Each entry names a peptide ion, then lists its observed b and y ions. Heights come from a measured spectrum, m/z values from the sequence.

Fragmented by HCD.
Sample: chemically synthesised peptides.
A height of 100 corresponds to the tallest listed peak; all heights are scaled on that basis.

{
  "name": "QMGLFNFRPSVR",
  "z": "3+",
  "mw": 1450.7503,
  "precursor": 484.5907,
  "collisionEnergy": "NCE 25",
  "peakList": [[175.1190, 2.0, "y1+"], [260.1064, 3.0, "b2+"], [307.6903, 1.0, "y5++"], [381.2245, 5.0, "y6++"], [438.2459, 21.0, "y7++"], [458.2722, 7.0, "y4+"], [511.7802, 97.0, "y8++"], [568.3222, 8.0, "y9++"], [596.8329, 100.0, "y10++"], [662.3531, 12.0, "y11++"]]
}

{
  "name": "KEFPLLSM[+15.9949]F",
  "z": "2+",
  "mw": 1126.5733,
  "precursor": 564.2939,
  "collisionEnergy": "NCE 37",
  "peakList": [[166.0863, 59.0, "y1+"], [258.1448, 24.0, "b2+"], [313.1216, 58.0, "y2+"], [400.1537, 38.0, "y3+"], [405.2133, 71.0, "b3+"], [408.2367, 3.0, "b7++"], [502.2660, 31.0, "b4+"], [513.2377, 5.0, "y4+"], [615.3501, 100.0, "b5+"], [723.3746, 15.0, "y6+"], [728.4341, 48.0, "b6+"], [815.4662, 21.0, "b7+"], [962.5016, 4.0, "b8+"]]
}

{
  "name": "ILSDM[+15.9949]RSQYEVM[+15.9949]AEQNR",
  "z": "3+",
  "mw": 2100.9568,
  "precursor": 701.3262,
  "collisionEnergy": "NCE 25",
  "peakList": [[227.1754, 17.0, "b2+"], [289.1619, 2.0, "y2+"], [314.2074, 1.0, "b3+"], [382.6714, 4.0, "y6++"], [417.2205, 4.0, "y3+"], [432.2056, 5.0, "y7++"], [474.2344, 2.0, "b8++"], [546.2631, 7.0, "y4+"], [555.7661, 3.0, "b9++"], [617.3002, 14.0, "y5+"], [620.2874, 11.0, "b10++"], [642.2879, 1.0, "y10++"], [669.8215, 5.0, "b11++"], [743.3392, 3.0, "b12++"], [763.8544, 1.0, "y12++"], [764.3356, 18.0, "y6+"], [778.8578, 1.0, "b13++"], [837.3721, 10.0, "y13++"], [863.4040, 11.0, "y7+"], [894.8856, 5.0, "y14++"], [907.4084, 5.0, "b15++"], [938.4016, 100.0, "y15++"], [947.4615, 3.0, "b8+"], [992.4466, 5.0, "y8+"], [994.9437, 18.0, "y16++"], [1110.5248, 2.0, "b9+"], [1155.5099, 2.0, "y9+"], [1239.5674, 4.0, "b10+"], [1338.6359, 2.0, "b11+"]]
}

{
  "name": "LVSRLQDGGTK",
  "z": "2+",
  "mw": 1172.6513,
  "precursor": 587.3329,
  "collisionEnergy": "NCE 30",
  "peakList": [[147.1128, 39.0, "y1+"], [213.1598, 12.0, "b2+"], [248.1605, 15.0, "y2+"], [305.1819, 6.0, "y3+"], [362.2034, 91.0, "y4+"], [456.2929, 6.0, "b4+"], [477.2303, 11.0, "y5+"], [481.2567, 13.0, "y9++"], [530.7909, 12.0, "y10++"], [605.2889, 2.0, "y6+"], [697.4355, 14.0, "b6+"], [718.3730, 5.0, "y7+"], [812.4625, 100.0, "b7+"], [869.4839, 8.0, "b8+"], [926.5054, 26.0, "b9+"], [961.5061, 24.0, "y9+"], [1027.5531, 33.0, "b10+"], [1060.5746, 2.0, "y10+"]]
}

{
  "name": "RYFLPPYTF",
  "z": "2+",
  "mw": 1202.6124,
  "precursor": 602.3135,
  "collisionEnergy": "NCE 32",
  "peakList": [[166.0863, 23.0, "y1+"], [267.1339, 26.0, "y2+"], [290.6657, 2.0, "b4++"], [339.1921, 24.0, "b5++"], [387.7185, 3.0, "b6++"], [467.2401, 11.0, "b3+"], [519.7740, 2.0, "b8++"], [527.2500, 3.0, "y4+"], [580.3242, 100.0, "b4+"], [624.3028, 23.0, "y5+"], [677.3770, 8.0, "b5+"], [774.4297, 3.0, "b6+"], [937.4930, 39.0, "b7+"], [1038.5408, 7.0, "b8+"]]
}

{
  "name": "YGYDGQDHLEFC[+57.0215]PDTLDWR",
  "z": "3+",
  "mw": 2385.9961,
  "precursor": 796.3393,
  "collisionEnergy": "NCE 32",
  "peakList": [[175.1190, 10.0, "y1+"], [221.0921, 23.0, "b2+"], [361.1983, 100.0, "y2+"], [384.1554, 4.0, "b3+"], [451.7220, 10.0, "y7++"], [476.2252, 7.0, "y3+"], [499.1823, 6.0, "b4+"], [531.7373, 3.0, "y8++"], [589.3093, 6.0, "y4+"], [589.7411, 4.0, "b10++"], [663.2753, 2.0, "b11++"], [684.2624, 1.0, "b6+"], [690.3569, 30.0, "y5+"], [794.8643, 5.0, "y12++"], [805.3839, 12.0, "y6+"], [852.3777, 2.0, "y13++"], [902.4366, 73.0, "y7+"], [936.3483, 5.0, "b8+"], [944.9178, 9.0, "y15++"], [1002.4313, 8.0, "y16++"], [1049.4323, 4.0, "b9+"], [1062.4673, 14.0, "y8+"], [1083.9629, 5.0, "y17++"], [1112.4736, 12.0, "y18++"], [1178.4749, 9.0, "b10+"], [1209.5358, 13.0, "y9+"], [1325.5433, 6.0, "b11+"], [1338.5784, 12.0, "y10+"], [1451.6624, 6.0, "y11+"], [1485.5740, 2.0, "b12+"]]
}

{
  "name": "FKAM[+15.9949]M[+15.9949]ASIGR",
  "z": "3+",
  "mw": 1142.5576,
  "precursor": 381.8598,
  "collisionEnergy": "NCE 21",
  "peakList": [[173.1159, 2.0, "y3++"], [175.1190, 6.0, "y1+"], [216.6319, 3.0, "y4++"], [232.1404, 28.0, "y2+"], [247.6252, 4.0, "b4++"], [276.1707, 7.0, "b2+"], [321.1429, 28.0, "b5++"], [325.6682, 5.0, "y6++"], [345.2245, 52.0, "y3+"], [356.6615, 12.0, "b6++"], [399.1859, 3.0, "y7++"], [400.1775, 9.0, "b7++"], [432.2565, 100.0, "y4+"], [434.7044, 11.0, "y8++"], [494.2432, 9.0, "b4+"], [498.7519, 38.0, "y9++"], [503.2936, 30.0, "y5+"], [641.2786, 7.0, "b5+"], [650.3290, 9.0, "y6+"], [712.3157, 4.0, "b6+"], [799.3477, 3.0, "b7+"]]
}

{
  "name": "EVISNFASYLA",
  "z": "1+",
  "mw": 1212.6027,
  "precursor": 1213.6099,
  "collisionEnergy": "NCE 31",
  "peakList": [[229.1183, 81.2, "b2+"], [342.2024, 57.7, "b3+"], [429.2344, 20.0, "b4+"], [543.2773, 29.4, "b5+"], [690.3457, 100.0, "b6+"], [761.3828, 27.1, "b7+"], [785.3828, 8.2, "y7+"], [848.4149, 14.1, "b8+"]]
}

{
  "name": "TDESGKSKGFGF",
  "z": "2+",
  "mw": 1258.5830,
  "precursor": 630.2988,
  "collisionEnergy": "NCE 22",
  "peakList": [[166.0863, 3.0, "y1+"], [217.0819, 33.0, "b2+"], [223.1077, 13.0, "y2+"], [346.1245, 21.0, "b3+"], [370.1761, 4.0, "y3+"], [427.1976, 6.0, "y4+"], [433.1565, 10.0, "b4+"], [457.7402, 14.0, "y9++"], [490.1780, 3.0, "b5+"], [519.2485, 24.0, "b10++"], [522.2615, 100.0, "y10++"], [547.7593, 17.0, "b11++"], [555.2925, 5.0, "y5+"], [579.7749, 17.0, "y11++"], [618.2729, 7.0, "b6+"], [642.3246, 21.0, "y6+"], [770.4196, 6.0, "y7+"], [827.4410, 16.0, "y8+"], [833.4000, 9.0, "b8+"], [890.4214, 4.0, "b9+"], [914.4730, 21.0, "y9+"], [1037.4899, 4.0, "b10+"], [1043.5156, 9.0, "y10+"]]
}

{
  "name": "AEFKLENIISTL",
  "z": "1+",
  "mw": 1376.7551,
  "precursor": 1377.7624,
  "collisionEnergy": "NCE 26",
  "peakList": [[476.2504, 12.0, "b4+"], [589.3344, 26.0, "b5+"], [718.3770, 35.0, "b6+"], [832.4199, 26.0, "b7+"], [945.5040, 98.0, "b8+"], [1030.6143, 14.0, "y9+"], [1058.5880, 100.0, "b9+"], [1145.6201, 42.0, "b10+"], [1177.6827, 12.0, "y10+"], [1246.6677, 27.0, "b11+"]]
}

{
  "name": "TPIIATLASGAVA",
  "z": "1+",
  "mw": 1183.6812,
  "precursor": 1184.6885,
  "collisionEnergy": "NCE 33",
  "peakList": [[189.1234, 2.4, "y2+"], [199.1077, 18.1, "b2+"], [312.1918, 100.0, "b3+"], [425.2758, 84.3, "b4+"], [496.3130, 90.4, "b5+"], [597.3607, 57.8, "b6+"], [710.4447, 25.3, "b7+"], [781.4818, 22.9, "b8+"], [868.5139, 3.6, "b9+"], [925.5353, 4.8, "b10+"], [996.5724, 6.0, "b11+"]]
}

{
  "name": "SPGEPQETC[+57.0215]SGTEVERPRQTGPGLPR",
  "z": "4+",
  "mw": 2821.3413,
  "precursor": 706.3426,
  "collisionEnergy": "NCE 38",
  "peakList": [[175.1190, 23.0, "y1+"], [185.0921, 48.0, "b2+"], [242.1135, 85.0, "b3+"], [272.1717, 12.0, "y2+"], [371.1561, 36.0, "b4+"], [385.2558, 2.0, "y3+"], [412.2424, 5.0, "y11+++"], [442.2773, 2.0, "y4+"], [468.2089, 3.0, "b5+"], [488.2794, 5.0, "y13+++"], [491.2831, 2.0, "y9++"], [539.3300, 6.0, "y5+"], [539.8094, 19.0, "y10++"], [583.9833, 5.0, "y16+++"], [596.3515, 9.0, "y6+"], [612.9940, 9.0, "y17+++"], [617.8600, 20.0, "y11++"], [666.3376, 17.0, "y18+++"], [682.3813, 1.0, "y12++"], [697.3992, 6.0, "y7+"], [700.0201, 34.0, "y19+++"], [731.9155, 8.0, "y13++"], [743.0343, 31.0, "y20+++"], [785.7205, 31.0, "y21+++"], [796.4368, 2.0, "y14++"], [818.0714, 100.0, "y22+++"], [825.4577, 9.0, "y8+"], [846.9606, 4.0, "y15++"], [861.0856, 3.0, "y23+++"], [875.4714, 7.0, "y16++"], [880.0928, 7.0, "y24+++"], [912.4437, 3.0, "y25+++"], [918.9874, 13.0, "y17++"], [999.0027, 8.0, "y18++"], [1049.5265, 12.0, "y19++"], [1114.0479, 9.0, "y20++"], [1178.0771, 4.0, "y21++"]]
}

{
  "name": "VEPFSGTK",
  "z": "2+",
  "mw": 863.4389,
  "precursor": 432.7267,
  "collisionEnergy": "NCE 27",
  "peakList": [[147.1128, 2.0, "y1+"], [229.1183, 32.0, "b2+"], [305.1819, 2.0, "y3+"], [318.6712, 57.0, "y6++"], [326.1711, 1.0, "b3+"], [392.2140, 10.0, "y4+"], [539.2824, 8.0, "y5+"], [636.3351, 100.0, "y6+"], [765.3777, 4.0, "y7+"]]
}

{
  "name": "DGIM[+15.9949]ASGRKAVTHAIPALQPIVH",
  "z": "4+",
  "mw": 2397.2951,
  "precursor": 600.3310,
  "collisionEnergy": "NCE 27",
  "peakList": [[156.0768, 17.0, "y1+"], [233.1446, 7.0, "y4++"], [255.1452, 7.0, "y2+"], [286.1397, 3.0, "b3+"], [368.2292, 1.0, "y3+"], [433.1751, 2.0, "b4+"], [437.7609, 100.0, "y8++"], [447.5628, 12.0, "b13+++"], [465.2820, 41.0, "y4+"], [471.2419, 38.0, "b14+++"], [494.3029, 3.0, "y9++"], [504.2122, 1.0, "b5+"], [508.9366, 23.0, "b15+++"], [541.2875, 3.0, "b16+++"], [564.9665, 13.0, "b17+++"], [593.3406, 6.0, "y5+"], [602.6612, 3.0, "b18+++"], [645.3474, 6.0, "b19+++"], [656.0497, 2.0, "y19+++"], [670.8406, 8.0, "b13++"], [705.0615, 8.0, "y20+++"], [706.3592, 40.0, "b14++"], [762.9012, 82.0, "b15++"], [777.4617, 5.0, "y7+"], [846.9462, 16.0, "b17++"], [874.5145, 41.0, "y8+"], [903.4882, 15.0, "b18++"], [967.5175, 5.0, "b19++"]]
}